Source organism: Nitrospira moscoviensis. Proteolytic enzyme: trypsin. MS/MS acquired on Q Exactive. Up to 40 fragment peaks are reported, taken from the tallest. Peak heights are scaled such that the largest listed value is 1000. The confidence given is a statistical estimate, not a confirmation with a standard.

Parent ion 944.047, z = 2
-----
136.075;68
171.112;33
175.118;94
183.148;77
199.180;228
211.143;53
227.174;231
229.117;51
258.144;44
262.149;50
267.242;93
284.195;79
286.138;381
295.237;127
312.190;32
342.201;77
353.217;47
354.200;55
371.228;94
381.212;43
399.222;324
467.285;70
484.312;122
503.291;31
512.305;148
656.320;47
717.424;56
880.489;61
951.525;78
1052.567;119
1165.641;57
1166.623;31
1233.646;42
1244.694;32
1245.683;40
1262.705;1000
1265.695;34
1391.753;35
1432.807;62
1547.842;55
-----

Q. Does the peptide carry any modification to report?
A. None.

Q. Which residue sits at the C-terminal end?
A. Arginine, written R.

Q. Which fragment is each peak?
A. 1262.705 is y11; 286.138 is internal LDG; 399.222 is internal LLDG; 227.174 is b2; 199.180 is a2; 512.305 is b5; 484.312 is a5; 1052.567 is y9; 175.118 is y1; 951.525 is y8; 342.201 is internal LLD; 183.148 is internal LP-CO; 136.075 is imm Y; 1432.807 is y13; 880.489 is y7; 1165.641 is y10; 717.424 is y6; 1547.842 is y14; 211.143 is internal LP; 229.117 is internal LD; 1245.683 is y11-NH3; 171.112 is internal GL; 312.190 is internal PLT; 1244.694 is y11-H2O; 503.291 is y4

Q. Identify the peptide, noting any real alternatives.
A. ILLDGLPLTAYTLQSLR, secure, 99%

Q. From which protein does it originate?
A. Lipid A export ATP-binding/permease protein MsbA (msbA, A0A0K2GGG4), residues 396 to 412.

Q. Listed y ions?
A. y1, y4, y6, y7, y8, y9, y10, y11, y13 and y14.

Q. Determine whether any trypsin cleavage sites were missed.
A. No missed sites.